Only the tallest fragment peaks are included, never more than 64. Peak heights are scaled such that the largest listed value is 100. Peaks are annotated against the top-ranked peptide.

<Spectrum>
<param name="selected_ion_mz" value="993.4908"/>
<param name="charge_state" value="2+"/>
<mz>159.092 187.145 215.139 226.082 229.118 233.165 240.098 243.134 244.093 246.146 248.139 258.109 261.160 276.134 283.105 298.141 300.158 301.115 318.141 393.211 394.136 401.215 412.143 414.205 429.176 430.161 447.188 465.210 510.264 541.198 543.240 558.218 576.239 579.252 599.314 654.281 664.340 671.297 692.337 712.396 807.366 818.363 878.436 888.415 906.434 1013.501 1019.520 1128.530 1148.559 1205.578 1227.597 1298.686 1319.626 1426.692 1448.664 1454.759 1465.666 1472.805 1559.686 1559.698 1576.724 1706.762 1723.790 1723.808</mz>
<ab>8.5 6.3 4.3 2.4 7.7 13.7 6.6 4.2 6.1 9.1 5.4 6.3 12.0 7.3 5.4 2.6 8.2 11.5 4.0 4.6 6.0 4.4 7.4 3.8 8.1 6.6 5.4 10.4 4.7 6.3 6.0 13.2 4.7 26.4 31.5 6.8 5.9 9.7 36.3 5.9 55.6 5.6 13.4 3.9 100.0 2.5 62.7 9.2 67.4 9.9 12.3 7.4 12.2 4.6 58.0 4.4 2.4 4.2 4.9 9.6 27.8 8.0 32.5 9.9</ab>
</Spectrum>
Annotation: [(401.215, "y3"), (599.314, "y5"), (712.396, "y6"), (1013.501, "y8"), (1128.530, "y9"), (1227.597, "y10"), (1426.692, "y12"), (229.118, "b2"), (300.158, "b3"), (159.092, "imm. W")]
Candidates, best first:
* IDALM(+15.99)QAVDDWIPTPER	0.85
* anything else	0.15
Calculated monoisotopic mass: 1984.9564 Da
Error: +5.3 ppm
Explained intensity: 11%
Bonds covered: 9 of 16
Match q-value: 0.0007
Observed mass: 1984.967 Da

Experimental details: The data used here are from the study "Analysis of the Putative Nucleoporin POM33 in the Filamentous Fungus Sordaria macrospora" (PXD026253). The sample derives from Sordaria macrospora. Sample conditions: material: mycelium; medium: biomalt maize medium (BMM), liquid; time: 3 days growth; extract: anti-TagRFP-T pulldown, in-gel tryptic digest. Protein digestion was performed with trypsin. MS/MS acquired on Q Exactive HF. Where isotope peaks gave a fragment's charge, it was converted to its singly charged m/z.